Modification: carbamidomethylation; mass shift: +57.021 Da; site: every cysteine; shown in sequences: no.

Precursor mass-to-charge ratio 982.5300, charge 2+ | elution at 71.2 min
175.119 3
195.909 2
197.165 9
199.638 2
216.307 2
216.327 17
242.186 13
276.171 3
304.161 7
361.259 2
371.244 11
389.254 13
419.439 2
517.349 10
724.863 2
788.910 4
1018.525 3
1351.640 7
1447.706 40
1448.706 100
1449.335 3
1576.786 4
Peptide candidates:
* KFLKPGFEAITEAVEER 0.90
Monoisotopic mass: 1963.0415 Da | Error: +2.0 ppm | Cleavages seen: 5 of 16 | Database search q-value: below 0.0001 | Protein: Fructose-bisphosphate aldolase (IGS65_008215, A0AAX1K1L9) | Residues: 267-283 | Organism: Streptococcus mutans
Annotated peaks: y(1) = 175.119, b(2) = 276.171, y(2) = 304.161, a(3) = 361.259, b(3)-H2O = 371.244, b(3) = 389.254, b(4) = 517.349, y(13) = 1447.706

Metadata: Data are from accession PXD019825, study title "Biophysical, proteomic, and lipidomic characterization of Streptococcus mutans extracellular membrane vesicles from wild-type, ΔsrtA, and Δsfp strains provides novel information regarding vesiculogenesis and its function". Organism(s): Streptococcus mutans serotype C. The digestion used trypsin. Instrument used: Q Exactive HF.